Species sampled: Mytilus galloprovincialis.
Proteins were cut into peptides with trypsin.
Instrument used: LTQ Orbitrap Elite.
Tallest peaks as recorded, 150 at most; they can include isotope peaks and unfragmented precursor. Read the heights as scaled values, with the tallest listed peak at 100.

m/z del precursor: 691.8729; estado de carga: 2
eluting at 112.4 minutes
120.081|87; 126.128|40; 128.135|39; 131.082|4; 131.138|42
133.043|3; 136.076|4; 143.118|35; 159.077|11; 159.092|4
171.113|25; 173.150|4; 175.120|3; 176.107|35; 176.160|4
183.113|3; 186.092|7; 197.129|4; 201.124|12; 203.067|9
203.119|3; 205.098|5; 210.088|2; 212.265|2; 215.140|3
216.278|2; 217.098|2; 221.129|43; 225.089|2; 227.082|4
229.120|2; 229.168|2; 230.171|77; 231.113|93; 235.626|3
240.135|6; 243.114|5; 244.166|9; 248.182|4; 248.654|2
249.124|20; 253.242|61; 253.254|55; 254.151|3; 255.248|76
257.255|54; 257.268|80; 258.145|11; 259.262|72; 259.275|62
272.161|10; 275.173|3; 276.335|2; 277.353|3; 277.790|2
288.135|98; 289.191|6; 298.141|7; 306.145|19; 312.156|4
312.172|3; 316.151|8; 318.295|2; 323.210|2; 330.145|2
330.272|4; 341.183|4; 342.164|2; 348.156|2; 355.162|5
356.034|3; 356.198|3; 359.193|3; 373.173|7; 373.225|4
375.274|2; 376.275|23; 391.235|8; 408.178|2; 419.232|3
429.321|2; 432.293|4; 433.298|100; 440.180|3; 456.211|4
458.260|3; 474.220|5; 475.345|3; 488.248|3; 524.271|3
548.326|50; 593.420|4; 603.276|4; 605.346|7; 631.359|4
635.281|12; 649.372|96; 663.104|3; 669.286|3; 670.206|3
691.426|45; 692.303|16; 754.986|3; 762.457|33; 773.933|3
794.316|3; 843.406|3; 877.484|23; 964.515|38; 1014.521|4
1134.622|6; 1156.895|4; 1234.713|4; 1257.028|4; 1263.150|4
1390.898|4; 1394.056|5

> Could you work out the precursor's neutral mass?
It comes to 1381.731 Da, via (m/z − 1.00728) × 2.

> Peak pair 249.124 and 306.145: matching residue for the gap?
Measured gap 57.021 versus residue mass 57.021: a match to glycine (G).

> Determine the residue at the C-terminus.
Lysine, i.e. K.

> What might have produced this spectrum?
* FTGLSDITDGK(+229.16) - 99%

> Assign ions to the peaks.
| m/z | ion |
|---|---|
| 433.298 | y2 |
| 288.135 | b3-H2O |
| 649.372 | y4 |
| 231.113 | b2-H2O |
| 120.081 | Imm-F |
| 230.171 | tag ion |
| 548.326 | y3 |
| 221.129 | a2 |
| 131.138 | reporter |
| 126.128 | reporter |
| 128.135 | reporter |
| 964.515 | y7 |
| 143.118 | internal GL-CO |
| 762.457 | y5 |
| 171.113 | internal GL |
| 877.484 | y6 |
| 376.275 | y1 |
| 249.124 | b2 |
| 306.145 | b3 |
| 201.124 | internal LS |
| 159.077 | internal TG |
| 258.145 | internal GLS |
| 272.161 | internal TGL |
| 203.067 | internal SD |
| 391.235 | a4 |
| 316.151 | internal LSD |
| 373.173 | internal GLSD |
| 298.141 | internal LSD-H2O |
| 1134.622 | y9 |
| 240.135 | internal GLS-H2O |
| 603.276 | b6-H2O |
| 631.359 | y4-H2O |
| 131.082 | internal TG-CO |
| 197.129 | internal IT-H2O |
| 254.151 | internal TGL-H2O |
| 215.140 | internal IT |
| 419.232 | b4 |
| 359.193 | internal TGLS |
| 488.248 | b5-H2O |
| 183.113 | internal LS-H2O |
| 229.120 | internal DI |

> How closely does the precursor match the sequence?
Theoretical m/z 691.8719; mass error +1.5 ppm.